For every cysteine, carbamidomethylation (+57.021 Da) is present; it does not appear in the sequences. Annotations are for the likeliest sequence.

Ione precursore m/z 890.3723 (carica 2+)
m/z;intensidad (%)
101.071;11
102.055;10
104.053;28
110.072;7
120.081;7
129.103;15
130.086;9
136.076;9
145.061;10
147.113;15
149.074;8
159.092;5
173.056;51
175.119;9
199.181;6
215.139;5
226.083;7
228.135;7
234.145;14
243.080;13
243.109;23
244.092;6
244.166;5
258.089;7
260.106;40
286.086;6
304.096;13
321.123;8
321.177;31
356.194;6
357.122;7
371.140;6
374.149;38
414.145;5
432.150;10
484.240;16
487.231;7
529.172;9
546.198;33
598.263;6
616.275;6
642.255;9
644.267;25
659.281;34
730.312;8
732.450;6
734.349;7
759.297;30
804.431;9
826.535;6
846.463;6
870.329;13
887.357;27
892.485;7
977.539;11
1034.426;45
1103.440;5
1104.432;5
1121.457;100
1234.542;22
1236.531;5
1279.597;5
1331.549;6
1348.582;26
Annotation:
| m/z | ion |
|---|---|
| 147.11 | y1 +K |
| 234.15 | y2 +S |
| 321.18 | y3 +S |
| 484.24 | y4 +Y |
| 644.27 | y5 +C |
| 759.30 | y6 +D |
| 887.36 | y7 +Q |
| 1034.43 | y8 +F |
| 1121.46 | y9 +S |
| 1234.54 | y10 +L |
| 1348.58 | y11 +N |
| 173.06 | b1 +(+43.01)-E |
| 304.10 | b2 +M |
| 546.20 | b4 +QN |
| 659.28 | b5 +L |
| 129.10 | y1-H2O |
| 130.09 | y1-NH3 |
| 870.33 | y7-NH3 |
| 1103.44 | y9-H2O |
| 1104.43 | y9-NH3 |
| 1331.55 | y11-NH3 |
| 730.31 | y12-NH3 2+ |
| 286.09 | b2-H2O |
| 414.15 | b3-H2O |
| 529.17 | b4-NH3 |
| 642.26 | b5-NH3 |
| 145.06 | a1 |
| 228.14 | internal-NL |
| 243.11 | internal-QN |
| 244.09 | internal-QD |
| 260.11 | internal-MQ |
| 356.19 | internal-QNL |
| 374.15 | internal-MQN |
| 487.23 | internal-MQNL |
| 101.07 | imm(Q) |
| 102.06 | imm(E) |
| 104.05 | imm(M) |
| 120.08 | imm(F) |
| 136.08 | imm(Y) |
Assignment: (+43.01)-EMQNLSFQDCYSSK (0.99)
Elemental formula: C73H110N20O28S2; Calculated mass: 1778.7240 Da; Matched intensity: 81%; Cleavages seen: 13 of 13; Source protein: Enoyl-CoA hydratase, mitochondrial (ECHS1, P30084); Position in protein: 102-115

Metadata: Source organism: Homo sapiens. Experimental condition: material: cell line; strain: SNU119. Cleaved with trypsin. The fragments were produced by HCD.